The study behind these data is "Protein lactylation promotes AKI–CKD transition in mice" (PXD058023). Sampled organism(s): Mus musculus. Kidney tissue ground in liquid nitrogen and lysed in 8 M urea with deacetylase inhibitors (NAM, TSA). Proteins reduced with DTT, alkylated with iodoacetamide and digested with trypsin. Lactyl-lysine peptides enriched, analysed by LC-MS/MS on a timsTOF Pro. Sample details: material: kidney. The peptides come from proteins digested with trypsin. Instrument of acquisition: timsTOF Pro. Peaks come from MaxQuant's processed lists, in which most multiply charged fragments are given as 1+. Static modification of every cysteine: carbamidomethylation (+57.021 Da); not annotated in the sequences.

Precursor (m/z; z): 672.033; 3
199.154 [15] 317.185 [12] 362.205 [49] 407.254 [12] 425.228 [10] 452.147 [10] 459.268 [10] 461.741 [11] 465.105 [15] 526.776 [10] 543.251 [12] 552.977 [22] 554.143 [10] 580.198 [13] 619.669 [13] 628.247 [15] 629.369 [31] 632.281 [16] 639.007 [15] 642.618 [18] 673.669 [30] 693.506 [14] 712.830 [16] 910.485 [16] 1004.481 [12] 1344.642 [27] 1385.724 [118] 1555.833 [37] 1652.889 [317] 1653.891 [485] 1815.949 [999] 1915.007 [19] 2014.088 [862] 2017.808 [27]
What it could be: unknown
Observed mass: 2013.077 Da